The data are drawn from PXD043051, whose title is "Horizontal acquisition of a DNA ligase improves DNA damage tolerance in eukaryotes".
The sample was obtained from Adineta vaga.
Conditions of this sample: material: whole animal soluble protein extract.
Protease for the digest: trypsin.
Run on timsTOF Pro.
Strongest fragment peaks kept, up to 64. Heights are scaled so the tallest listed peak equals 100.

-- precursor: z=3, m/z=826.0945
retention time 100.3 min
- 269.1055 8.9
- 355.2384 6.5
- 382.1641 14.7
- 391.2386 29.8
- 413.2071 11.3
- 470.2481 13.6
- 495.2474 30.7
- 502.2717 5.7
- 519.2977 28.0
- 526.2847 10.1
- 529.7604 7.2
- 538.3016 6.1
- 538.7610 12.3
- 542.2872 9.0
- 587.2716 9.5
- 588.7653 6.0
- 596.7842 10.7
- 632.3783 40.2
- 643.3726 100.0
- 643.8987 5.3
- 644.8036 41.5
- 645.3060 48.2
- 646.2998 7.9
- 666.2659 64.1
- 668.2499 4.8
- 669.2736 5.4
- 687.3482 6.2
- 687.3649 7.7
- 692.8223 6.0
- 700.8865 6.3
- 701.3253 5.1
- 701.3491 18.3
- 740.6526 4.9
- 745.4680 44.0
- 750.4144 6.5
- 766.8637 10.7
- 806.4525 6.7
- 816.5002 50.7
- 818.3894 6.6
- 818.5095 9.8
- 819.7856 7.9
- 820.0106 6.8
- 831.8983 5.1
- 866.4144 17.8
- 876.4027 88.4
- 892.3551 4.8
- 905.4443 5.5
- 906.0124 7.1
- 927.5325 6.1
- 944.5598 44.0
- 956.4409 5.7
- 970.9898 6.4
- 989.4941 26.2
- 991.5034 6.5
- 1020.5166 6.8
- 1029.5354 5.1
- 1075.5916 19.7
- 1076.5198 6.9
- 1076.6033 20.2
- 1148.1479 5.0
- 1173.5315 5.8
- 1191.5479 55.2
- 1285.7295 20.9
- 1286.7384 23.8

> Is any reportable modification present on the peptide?
The answer is no.

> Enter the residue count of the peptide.
Length: 22 residues.

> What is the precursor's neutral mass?
Applying (m/z − 1.00728) × 3 yields 2475.262 Da.

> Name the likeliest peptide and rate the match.
MHPNDAPLISDPIMQALLQMLK (confidence 99%)

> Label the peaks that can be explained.
y11^2 (643.3726) | b8 (876.4027) | b6 (666.2659) | b11 (1191.5479) | y7 (816.5002) | b12^2 13C (645.3060) | y8 (944.5598) | y6 (745.4680) | b12^2 (644.8036) | y5 (632.3783) | b9^2 (495.2474) | y3 (391.2386) | y4 (519.2977) | b9 (989.4941) | y11 13C (1286.7384) | y11 (1285.7295) | y9 13C (1076.6033) | y9 (1075.5916) | b13^2 (701.3491) | b16^2 (866.4144) | b7^2 (382.1641) | b10^2 (538.7610) | b14^2 (766.8637) | int PLISD (526.2847) | b11-H2O^2 (587.2716) | b2 (269.1055) | b10-H2O^2 (529.7604) | y16^2 (906.0124) | b10 (1076.5198) | b18-NH3^2 (970.9898) | y12^2 (700.8865) | y8-NH3 (927.5325) | y9^2 (538.3016) | b11-H2O (1173.5315) | y4-NH3 (502.2717)

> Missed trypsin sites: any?
No, none.